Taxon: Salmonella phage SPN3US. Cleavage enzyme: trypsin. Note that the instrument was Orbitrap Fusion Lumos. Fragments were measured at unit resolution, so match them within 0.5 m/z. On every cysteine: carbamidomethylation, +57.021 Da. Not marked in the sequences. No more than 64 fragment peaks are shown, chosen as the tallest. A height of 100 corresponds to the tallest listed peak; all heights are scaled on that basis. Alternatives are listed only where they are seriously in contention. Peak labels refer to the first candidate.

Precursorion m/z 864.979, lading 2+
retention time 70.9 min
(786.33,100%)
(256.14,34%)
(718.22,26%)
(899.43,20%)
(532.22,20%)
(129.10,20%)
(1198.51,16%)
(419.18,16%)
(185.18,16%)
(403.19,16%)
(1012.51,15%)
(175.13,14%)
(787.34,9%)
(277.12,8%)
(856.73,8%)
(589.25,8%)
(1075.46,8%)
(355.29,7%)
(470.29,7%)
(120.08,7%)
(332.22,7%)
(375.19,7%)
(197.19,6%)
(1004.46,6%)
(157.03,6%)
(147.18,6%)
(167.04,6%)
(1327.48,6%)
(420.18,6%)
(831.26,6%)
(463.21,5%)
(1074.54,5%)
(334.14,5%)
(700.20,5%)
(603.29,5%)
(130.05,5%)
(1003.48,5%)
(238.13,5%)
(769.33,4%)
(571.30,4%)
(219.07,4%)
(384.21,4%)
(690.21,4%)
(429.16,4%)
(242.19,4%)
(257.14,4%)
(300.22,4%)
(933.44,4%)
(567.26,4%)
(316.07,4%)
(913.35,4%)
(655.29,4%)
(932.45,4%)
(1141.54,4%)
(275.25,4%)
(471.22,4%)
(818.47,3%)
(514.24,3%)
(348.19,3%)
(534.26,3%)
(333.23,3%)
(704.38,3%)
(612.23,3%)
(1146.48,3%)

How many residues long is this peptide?
It has 17 residues.

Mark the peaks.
{"y5": 532.22, "y1-H2O": 129.10, "y4": 419.18, "p-NH3(2+)": 856.73, "b3": 355.29, "b4": 470.29, "y3": 332.22, "y1": 147.18, "y4 isotope": 420.18, "y11": 1074.54, "y6": 603.29, "y10": 1003.48, "b2": 242.19, "b5-NH3": 567.26, "b6": 655.29, "y9": 932.45, "y2": 275.25, "y5-H2O": 514.24, "y7": 704.38}

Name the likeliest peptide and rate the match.
KLLDNAAADLTAISGQK
How sure: 0.99

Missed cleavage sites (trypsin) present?
No cut occurred after K1, so the count is 1.

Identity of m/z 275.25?
The ion y2 accounts for m/z 275.25: the last 2 residues (QK), charge 1+.

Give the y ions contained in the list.
y1, y2, y3, y4, y5, y6, y7, y9, y10 and y11.

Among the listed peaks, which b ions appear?
b2, b3, b4 and b6.